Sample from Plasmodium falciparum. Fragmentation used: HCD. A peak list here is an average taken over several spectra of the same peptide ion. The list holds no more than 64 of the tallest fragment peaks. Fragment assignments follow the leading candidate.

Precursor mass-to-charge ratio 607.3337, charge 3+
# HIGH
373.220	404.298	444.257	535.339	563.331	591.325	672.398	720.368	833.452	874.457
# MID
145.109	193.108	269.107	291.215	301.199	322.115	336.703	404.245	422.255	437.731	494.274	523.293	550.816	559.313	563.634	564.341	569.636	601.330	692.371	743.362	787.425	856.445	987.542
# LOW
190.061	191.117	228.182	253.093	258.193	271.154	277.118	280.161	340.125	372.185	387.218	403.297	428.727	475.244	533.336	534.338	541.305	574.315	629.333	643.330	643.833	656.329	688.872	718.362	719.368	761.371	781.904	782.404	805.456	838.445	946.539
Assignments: {"404.298": "y2 +K[+144.1021]L", "535.339": "y3 +M", "672.398": "y4 +H", "336.703": "y4(2+)", "787.425": "y5 +D", "874.457": "y6 +S", "437.731": "y6(2+)", "987.542": "y7 +L", "494.274": "y7(2+)", "550.816": "y8(2+) +L", "688.872": "y10(2+) +FE", "781.904": "y12(2+) +DA", "258.193": "b1 +[+144.1021]-I", "373.220": "b2 +D", "444.257": "b3 +A", "591.325": "b4 +F", "720.368": "b5 +E", "833.452": "b6 +L", "946.539": "b7 +L", "643.330": "b10(2+) +SDH", "856.445": "y6-H2O", "428.727": "y6-H2O(2+)", "563.331": "a4", "692.371": "a5", "805.456": "a6", "601.330": "precursor-H2O(3+)", "253.093": "int(DH)", "269.107": "int(HM)", "277.118": "int(FE)", "322.115": "int(SDH-H2O)", "340.125": "int(SDH)", "404.245": "int(MK[+144.1021])", "541.305": "int(HMK[+144.1021])", "656.329": "int(DHMK[+144.1021])", "145.109": "whole tag", "564.341": "a4 iso1", "643.833": "b10(2+) iso1", "782.404": "y12(2+) iso1"}
Putative peptide: [+144.1021]-IDAFELLSDHMK[+144.1021]L
Posterior probability: 0.99
Modified residues: an iTRAQ 4-plex tag on the N-terminus and an iTRAQ 4-plex tag on K12 | Theoretical neutral mass: 1818.9793 Da | Share of listed intensity explained: 83%